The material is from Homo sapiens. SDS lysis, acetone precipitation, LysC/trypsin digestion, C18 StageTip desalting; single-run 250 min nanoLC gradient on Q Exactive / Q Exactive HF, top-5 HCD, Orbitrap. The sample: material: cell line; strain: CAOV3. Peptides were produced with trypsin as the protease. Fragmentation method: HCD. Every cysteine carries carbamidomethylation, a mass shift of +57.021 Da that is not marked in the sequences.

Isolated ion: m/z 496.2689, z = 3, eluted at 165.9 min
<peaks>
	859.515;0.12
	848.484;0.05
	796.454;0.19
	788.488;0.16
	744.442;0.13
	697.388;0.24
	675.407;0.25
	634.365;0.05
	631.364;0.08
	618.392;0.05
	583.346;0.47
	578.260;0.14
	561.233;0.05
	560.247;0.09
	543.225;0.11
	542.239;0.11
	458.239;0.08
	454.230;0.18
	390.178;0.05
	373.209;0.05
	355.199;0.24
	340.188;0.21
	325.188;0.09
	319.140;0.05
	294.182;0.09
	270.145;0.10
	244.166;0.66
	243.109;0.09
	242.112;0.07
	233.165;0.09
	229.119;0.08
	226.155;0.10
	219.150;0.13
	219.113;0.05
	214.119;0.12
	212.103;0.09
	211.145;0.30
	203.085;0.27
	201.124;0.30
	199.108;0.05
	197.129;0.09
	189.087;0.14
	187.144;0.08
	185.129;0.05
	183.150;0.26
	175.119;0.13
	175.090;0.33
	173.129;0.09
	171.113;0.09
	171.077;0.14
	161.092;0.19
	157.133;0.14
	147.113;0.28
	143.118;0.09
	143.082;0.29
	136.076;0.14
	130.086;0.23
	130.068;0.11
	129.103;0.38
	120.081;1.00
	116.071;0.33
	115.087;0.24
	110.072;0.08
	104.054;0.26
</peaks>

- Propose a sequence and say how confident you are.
  - STAGNFLVNPLEPK (0.99)

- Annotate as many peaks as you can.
  120.08 immonium F; 129.10 y1-H2O; 130.09 y1-NH3; 147.11 y1; 161.09 a2; 171.08 b2-H2O; 189.09 b2; 226.16 y2-H2O; 242.11 b3-H2O; 243.11 internal AGN; 244.17 y2; 319.14 internal GNF; 325.19 internal NPL; 340.19 internal PLE; 355.20 y3-H2O; 373.21 y3; 390.18 internal AGNF; 454.23 internal NPLE; 560.25 b6-H2O; 561.23 b6-NH3; 578.26 b6; 583.35 y5; 697.39 y6; 796.45 y7

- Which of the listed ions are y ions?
  y1, y2, y3, y5, y6 and y7.

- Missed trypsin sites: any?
  None present.

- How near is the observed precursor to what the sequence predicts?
  Against the calculated m/z of 496.2682, the error is +1.4 ppm.